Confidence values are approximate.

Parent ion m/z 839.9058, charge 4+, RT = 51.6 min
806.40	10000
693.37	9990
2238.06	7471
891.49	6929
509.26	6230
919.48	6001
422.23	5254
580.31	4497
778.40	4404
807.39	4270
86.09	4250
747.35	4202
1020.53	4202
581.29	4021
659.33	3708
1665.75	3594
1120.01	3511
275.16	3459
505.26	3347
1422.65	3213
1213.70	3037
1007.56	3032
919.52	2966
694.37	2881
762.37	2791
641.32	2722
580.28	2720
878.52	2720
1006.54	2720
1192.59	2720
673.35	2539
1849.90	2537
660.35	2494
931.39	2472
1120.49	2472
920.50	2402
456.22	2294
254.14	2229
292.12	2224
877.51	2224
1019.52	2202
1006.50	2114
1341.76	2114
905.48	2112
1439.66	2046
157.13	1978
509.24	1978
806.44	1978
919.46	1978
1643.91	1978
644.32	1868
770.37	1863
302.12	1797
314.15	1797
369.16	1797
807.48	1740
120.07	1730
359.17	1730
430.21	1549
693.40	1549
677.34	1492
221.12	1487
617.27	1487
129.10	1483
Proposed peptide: (cam)-RVSSATFITGDDDKDLASADDIEALIASFGAK 55%
Annotation:
* 275.16 = y3
* 422.23 = y4
* 509.26 = y5
* 580.31 = y6
* 693.37 = y7
* 877.51 = y9
* 1006.54 = y10
* 157.13 = b2^2+
* 659.33 = b6
* 919.48 = b8
* 1020.53 = b9
* 1192.59 = b11
* 1422.65 = b13
* 1665.75 = b15
* 1849.90 = b17
* 617.27 = b17^3+
* 2238.06 = b21
* 1120.01 = b21^2+
* 129.10 = y1-18
* 641.32 = b6-18
* 891.49 = a8
* 778.40 = a7 or b22-18^3+
* 806.40 = b7 or y8
* 86.09 = Imm-L/I
* 120.07 = Imm-F

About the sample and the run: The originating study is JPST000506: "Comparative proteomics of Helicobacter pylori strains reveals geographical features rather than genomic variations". Experimental condition: organism: Helicobacter pylori. Protein cleavage by trypsin. Expect fragment mass errors of up to 0.5 m/z.